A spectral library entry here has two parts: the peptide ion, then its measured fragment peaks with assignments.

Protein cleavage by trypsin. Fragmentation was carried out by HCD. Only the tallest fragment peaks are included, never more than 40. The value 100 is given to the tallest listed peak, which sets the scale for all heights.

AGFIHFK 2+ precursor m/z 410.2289
110.072	60	imm. H
120.081	100	imm. F
129.066	17	b2
129.103	30	y1-H2O
130.087	15	y1-NH3
136.076	15	?
143.119	4	?
144.081	5	?
147.114	21	y1
158.093	5	?
166.062	7	?
175.120	18	?
177.103	18	internal-GF-CO
181.098	5	?
205.098	6	internal-GF
208.109	4	?
223.156	5	internal-IH-CO
233.166	9	?
234.124	4	?
251.151	15	internal-IH
257.140	7	internal-HF-CO
272.667	5	y4^2+
276.136	5	b3
285.136	20	internal-HF
288.205	4	?
294.183	25	y2
329.194	8	?
346.203	5	y5^2+
374.712	7	y6^2+
398.221	19	internal-FIH
412.320	4	?
427.251	5	?
431.242	33	y3
455.242	10	internal-GFIH
544.327	21	y4
546.289	5	?
590.350	8	?
602.312	8	?
691.395	9	y5
748.416	18	y6
How sure: 99%

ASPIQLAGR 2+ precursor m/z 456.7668
110.072	8	?
113.071	6	?
120.081	29	?
129.103	23	?
130.087	5	?
131.082	20	a2
136.076	16	?
143.119	4	?
147.113	10	?
155.083	5	?
158.093	6	y1-NH3
159.077	13	b2
175.120	23	y1
183.150	78	internal-PI-CO
185.166	4	?
187.145	6	?
195.077	5	?
197.130	4	?
199.182	6	?
211.145	24	internal-PI
232.141	7	y2
238.120	7	b3-H2O
242.151	7	internal-IQ
244.166	4	?
263.660	5	?
303.179	17	y3
339.204	16	internal-PIQ
369.218	4	b4
377.734	28	y7^2+
416.263	34	y4
446.238	5	?
526.311	9	?
527.297	18	y5-NH3
544.322	100	y5
628.346	5	?
657.406	45	y6
684.427	11	?
690.307	7	?
754.459	38	y7
935.501	5	?
How sure: 99%

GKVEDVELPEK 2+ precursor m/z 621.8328
110.072	24	?
112.087	5	?
120.081	11	?
129.103	100	y1-H2O
130.087	19	y1-NH3
136.076	17	?
143.119	6	?
147.113	33	y1
158.093	10	?
169.098	6	b2-NH3
175.120	46	?
183.150	6	?
186.124	27	b2
195.090	7	?
197.129	5	?
201.124	6	?
227.104	5	?
229.117	5	?
232.141	7	?
240.136	5	?
248.163	5	?
258.146	7	y2-H2O
267.183	6	b3-H2O
285.194	8	b3
299.137	9	?
305.161	5	?
322.189	11	?
344.151	6	?
373.210	35	y3
419.208	5	?
446.205	5	?
486.297	9	y4
508.255	8	?
557.323	9	?
586.270	7	?
602.306	16	?
603.295	27	?
829.428	8	y7
958.475	13	y8
1057.548	11	y9
How sure: 99%

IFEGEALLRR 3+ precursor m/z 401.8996
112.087	4	imm. R-NH3
120.081	100	imm. F
129.103	24	?
130.066	6	?
130.087	9	?
136.076	5	?
147.113	20	?
157.133	5	?
171.114	4	?
175.089	12	?
175.120	44	y1
199.181	44	?
215.139	5	?
217.099	5	?
218.151	29	?
227.176	10	?
228.134	5	?
233.166	15	a2
235.109	77	?
244.166	6	?
249.124	11	?
263.103	6	?
277.119	5	?
299.171	5	?
314.717	10	y5^2+
320.125	17	?
333.176	4	?
390.197	16	?
407.750	18	y7^2+
427.277	6	y3-NH3
463.265	8	y8-H2O^2+
472.270	30	y8^2+
537.268	31	?
545.805	44	y9^2+
572.353	40	?
573.356	83	?
611.403	7	y5-NH3
685.445	6	?
686.442	22	?
797.468	9	y7-NH3
How sure: 99%